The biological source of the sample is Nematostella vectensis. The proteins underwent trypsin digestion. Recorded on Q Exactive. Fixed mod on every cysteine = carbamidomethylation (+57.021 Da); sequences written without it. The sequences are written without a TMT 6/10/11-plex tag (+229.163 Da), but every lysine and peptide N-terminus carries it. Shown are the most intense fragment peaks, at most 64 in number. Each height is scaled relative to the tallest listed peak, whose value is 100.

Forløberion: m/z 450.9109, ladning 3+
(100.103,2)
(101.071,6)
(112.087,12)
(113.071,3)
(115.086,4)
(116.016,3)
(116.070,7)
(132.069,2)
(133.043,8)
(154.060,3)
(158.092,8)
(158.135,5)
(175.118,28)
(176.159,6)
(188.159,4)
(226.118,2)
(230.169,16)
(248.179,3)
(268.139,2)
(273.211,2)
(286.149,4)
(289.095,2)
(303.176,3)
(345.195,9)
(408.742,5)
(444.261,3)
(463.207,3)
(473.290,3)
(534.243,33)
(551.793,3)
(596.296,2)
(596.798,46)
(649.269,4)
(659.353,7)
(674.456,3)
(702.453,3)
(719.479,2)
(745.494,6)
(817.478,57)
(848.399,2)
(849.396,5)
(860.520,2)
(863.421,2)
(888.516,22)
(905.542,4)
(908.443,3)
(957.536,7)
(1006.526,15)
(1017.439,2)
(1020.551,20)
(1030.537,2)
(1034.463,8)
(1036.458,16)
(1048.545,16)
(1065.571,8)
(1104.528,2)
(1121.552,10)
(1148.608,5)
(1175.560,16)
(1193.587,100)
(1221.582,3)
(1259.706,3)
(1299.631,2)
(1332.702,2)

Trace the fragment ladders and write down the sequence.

Neutral mass 1349.711 Da (precursor m/z 450.9109, 3+).

From a start of water plus a proton (19.018), the y ions read from the C-terminal end:
y1 175.118: +156.100 = R
y2 303.176: +128.058 = Q
y3 463.207: +160.031 = C(+57.02)
y4 534.243: +71.036 = A
y5 649.269: +115.026 = D
y6 1006.526: +357.257 = K(+229.16)
From the last y ion to the intact peptide (MH+): 344.19 = D with the terminal +229.16

b-ion ladder, read starting at the N-terminus, from a single proton (1.007):
b1 345.195: +344.188 = D with the terminal +229.16
b2 702.453: +357.258 = K(+229.16)
b3 817.478: +115.025 = D
b4 888.516: +71.038 = A
b5 1048.545: +160.029 = C(+57.02)
From the end of the b ladder to the whole peptide (MH+, less water): 284.16 = a gap consistent with Q + R

The matching sequence is DKDACQR, which has a calculated mass of 1349.713 Da.

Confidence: high, 99%
Annotated peaks: 101.071 is imm(Q); 112.087 is imm(R-NH3); 133.043 is imm(C(cam)); 158.092 is y1-NH3; 175.118 is y1; 230.169 is tag ion; 286.149 is y2-NH3; 303.176 is y2; 345.195 is b1; 463.207 is y3; 534.243 is y4; 649.269 is y5; 674.456 is a2; 702.453 is b2; 817.478 is b3; 860.520 is a4; 888.516 is b4; 1006.526 is y6; 1020.551 is a5; 1030.537 is b5-H2O; 1048.545 is b5